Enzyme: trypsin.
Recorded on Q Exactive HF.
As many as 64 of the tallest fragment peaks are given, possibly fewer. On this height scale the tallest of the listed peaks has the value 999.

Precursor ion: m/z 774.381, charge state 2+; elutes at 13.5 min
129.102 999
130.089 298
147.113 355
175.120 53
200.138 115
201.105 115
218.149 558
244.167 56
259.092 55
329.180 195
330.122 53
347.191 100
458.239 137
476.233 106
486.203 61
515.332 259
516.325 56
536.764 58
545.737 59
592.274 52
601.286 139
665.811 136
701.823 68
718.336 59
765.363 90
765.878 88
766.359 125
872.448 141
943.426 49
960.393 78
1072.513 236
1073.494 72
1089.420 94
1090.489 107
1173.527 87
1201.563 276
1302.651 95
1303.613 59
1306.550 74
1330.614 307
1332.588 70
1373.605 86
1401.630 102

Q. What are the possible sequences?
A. IKTDREEAEEEAK
Probability: 0.99
Alternatives: -

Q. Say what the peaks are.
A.
y1	147.113
y2	218.149
y3	347.191
y4	476.233
y9	1090.489
y11	1306.550
b7	872.448
b9	1072.513
b9^2	536.764
b10	1201.563
b10^2	601.286
b11	1330.614
b11^2	665.811
b12	1401.630
y1-18	129.102
y2-18	200.138
y3-18	329.180
y9-17	1073.494
b10-18^2	592.274
precursor-18^2	765.363
precursor-17^2	765.878
internal-EE	259.092

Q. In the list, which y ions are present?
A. y1, y2, y3, y4, y9 and y11.

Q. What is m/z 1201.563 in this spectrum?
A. For m/z 1201.563, the assignment is b10: the first 10 residues (IKTDREEAEE), charge 1+.